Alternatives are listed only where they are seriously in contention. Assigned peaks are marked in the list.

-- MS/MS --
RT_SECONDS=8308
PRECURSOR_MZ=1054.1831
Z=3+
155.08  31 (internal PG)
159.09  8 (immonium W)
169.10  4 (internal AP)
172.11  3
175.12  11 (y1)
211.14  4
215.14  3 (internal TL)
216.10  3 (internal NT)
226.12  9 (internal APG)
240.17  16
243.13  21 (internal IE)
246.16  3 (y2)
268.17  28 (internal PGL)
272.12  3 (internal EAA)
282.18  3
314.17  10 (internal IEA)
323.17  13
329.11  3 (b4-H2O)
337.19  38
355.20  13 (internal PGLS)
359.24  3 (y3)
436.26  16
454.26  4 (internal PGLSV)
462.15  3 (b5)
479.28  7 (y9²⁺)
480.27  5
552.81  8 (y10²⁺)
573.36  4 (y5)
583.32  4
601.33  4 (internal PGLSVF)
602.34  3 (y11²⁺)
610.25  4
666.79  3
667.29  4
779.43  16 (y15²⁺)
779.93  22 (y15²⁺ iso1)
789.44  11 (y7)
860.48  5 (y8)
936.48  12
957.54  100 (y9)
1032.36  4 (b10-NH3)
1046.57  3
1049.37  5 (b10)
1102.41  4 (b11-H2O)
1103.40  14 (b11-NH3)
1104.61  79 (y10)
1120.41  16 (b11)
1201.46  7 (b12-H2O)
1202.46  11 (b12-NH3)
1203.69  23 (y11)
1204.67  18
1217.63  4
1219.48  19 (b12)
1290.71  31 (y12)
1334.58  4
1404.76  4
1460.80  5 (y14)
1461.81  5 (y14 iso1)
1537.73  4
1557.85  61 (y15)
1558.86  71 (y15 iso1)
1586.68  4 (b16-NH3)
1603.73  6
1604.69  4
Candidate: DSSGDWDNTAAVIEAAPGLSVFPASETLLAR (confidence 0.99)
Elemental formula: C138H214N36O49
Backbone bonds with an ion: 16 of 30
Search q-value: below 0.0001
Protein: Dihydrodipicolinate synthase family protein (SPO1701, Q5LSR5)
Position in protein: 171-201
Taxon: Ruegeria pomeroyi
Observed mass: 3159.527 Da

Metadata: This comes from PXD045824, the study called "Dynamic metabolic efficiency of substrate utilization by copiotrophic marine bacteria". Species listed for the study: Alteromonas macleodii and Ruegeria pomeroyi DSS-3. The sample: strain: DSS-3; material: cells; medium: acetate. Digestion was done with trypsin. Recorded on Orbitrap Fusion.